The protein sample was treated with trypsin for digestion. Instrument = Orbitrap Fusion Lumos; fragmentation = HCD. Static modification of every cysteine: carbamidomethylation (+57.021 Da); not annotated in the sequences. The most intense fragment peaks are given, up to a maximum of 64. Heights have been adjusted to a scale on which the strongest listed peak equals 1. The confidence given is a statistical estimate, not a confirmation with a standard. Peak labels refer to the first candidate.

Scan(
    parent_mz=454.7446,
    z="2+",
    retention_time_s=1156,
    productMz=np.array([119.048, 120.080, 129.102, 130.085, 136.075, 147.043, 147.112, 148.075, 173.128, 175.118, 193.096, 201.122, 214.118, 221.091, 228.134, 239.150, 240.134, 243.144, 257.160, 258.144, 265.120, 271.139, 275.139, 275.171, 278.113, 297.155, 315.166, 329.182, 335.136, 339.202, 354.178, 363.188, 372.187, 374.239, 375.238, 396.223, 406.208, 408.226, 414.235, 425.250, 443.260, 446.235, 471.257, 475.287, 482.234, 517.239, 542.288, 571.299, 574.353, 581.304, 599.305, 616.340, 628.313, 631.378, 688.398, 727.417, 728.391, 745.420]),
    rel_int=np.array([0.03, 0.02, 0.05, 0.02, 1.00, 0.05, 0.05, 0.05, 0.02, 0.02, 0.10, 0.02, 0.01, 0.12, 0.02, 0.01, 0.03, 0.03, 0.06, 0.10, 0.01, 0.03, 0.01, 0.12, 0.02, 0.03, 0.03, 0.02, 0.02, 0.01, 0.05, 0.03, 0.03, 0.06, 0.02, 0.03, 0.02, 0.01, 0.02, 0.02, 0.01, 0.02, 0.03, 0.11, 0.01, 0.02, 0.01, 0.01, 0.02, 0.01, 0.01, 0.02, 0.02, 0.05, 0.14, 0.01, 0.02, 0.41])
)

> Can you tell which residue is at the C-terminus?
Lysine (K).

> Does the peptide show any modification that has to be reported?
Nope.

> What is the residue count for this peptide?
Its length is 9 residues.

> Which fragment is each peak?
136.075 [imm. Y], 745.420 [y8], 688.398 [y7], 221.091 [b2], 275.171 [y2], 475.287 [y4], 258.144 [y2-NH3], 193.096 [a2], 257.160 [y2-H2O], 374.239 [y3], 129.102 [y1-H2O], 147.112 [y1], 631.378 [y6], 271.139 [int GGGV], 315.166 [int GGVT], 130.085 [y1-NH3], 517.239 [b6-H2O], 728.391 [y8-NH3], 329.182 [int TVQ], 201.122 [int VT], 335.136 [b4], 278.113 [b3], 446.235 [parent-NH3++], 574.353 [y5], 228.134 [int VQ], 173.128 [int VT-CO], 214.118 [int GGV]

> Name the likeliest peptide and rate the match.
- YGGGVTVQK (0.99)

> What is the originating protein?
Protein RNA-directed DNA methylation 3 (RDM3, F4JW79), residues 287 to 295; the same sequence is also encoded elsewhere (other genes: 5).

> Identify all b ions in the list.
b2, b3 and b4.

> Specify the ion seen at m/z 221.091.
m/z 221.091 is identified as b2, representing the first 2 residues (YG), charge 1+.

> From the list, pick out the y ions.
y1, y2, y3, y4, y5, y6, y7 and y8.